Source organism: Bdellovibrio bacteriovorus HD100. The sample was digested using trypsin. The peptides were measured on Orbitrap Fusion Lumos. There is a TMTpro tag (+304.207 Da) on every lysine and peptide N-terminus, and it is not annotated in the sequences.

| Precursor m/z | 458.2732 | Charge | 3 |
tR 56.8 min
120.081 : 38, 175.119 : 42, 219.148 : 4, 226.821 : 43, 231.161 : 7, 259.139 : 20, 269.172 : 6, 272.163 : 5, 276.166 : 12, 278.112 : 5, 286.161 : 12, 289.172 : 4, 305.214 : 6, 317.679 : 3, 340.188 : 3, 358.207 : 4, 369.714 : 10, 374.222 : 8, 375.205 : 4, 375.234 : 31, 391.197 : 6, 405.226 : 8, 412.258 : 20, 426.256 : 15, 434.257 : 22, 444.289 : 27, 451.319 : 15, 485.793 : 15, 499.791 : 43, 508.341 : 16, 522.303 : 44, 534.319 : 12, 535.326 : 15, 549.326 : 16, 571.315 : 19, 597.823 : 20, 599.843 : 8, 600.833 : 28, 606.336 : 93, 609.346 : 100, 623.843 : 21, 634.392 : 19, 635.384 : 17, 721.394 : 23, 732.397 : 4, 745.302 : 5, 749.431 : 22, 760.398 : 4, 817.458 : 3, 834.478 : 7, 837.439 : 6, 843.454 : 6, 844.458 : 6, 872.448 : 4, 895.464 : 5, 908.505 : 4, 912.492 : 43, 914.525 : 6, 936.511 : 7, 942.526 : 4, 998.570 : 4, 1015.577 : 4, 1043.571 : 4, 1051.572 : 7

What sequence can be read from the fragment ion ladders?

The precursor, m/z 458.2732 with charge state 3+, has neutral mass 1371.798 Da.

y series | from C-terminus | start H2O + H+ (19.018):
y1 175.119: +156.101 = R
y2 276.166: +101.047 = T
y3 375.234: +99.068 = V
y4 522.303: +147.069 = F
y5 635.384: +113.081 = L/I
y6 749.431: +114.047 = N
y7 912.492: +163.061 = Y
From the final y ion to the full peptide (MH+): 460.31 = R with the terminal +304.21

We match the spectrum to RYNLFVTR, calculated mass 1371.795 Da. Note that the steps do not separate L from I.

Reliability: near certain
Matched peaks: 120.081 imm. F, 175.119 y1+, 231.161 b1++, 259.139 y2-NH3+, 276.166 y2+, 305.214 tag ion, 358.207 y3-NH3+, 369.714 b3++, 375.234 y3+, 391.197 YNL internal, 426.256 b4++, 499.791 b5++, 522.303 y4+, 549.326 b6++, 599.843 b7++, 635.384 y5+, 721.394 b3-NH3+, 732.397 y6-NH3+, 749.431 y6+, 834.478 b4-NH3+, 895.464 y7-NH3+, 912.492 y7+, 998.570 b5+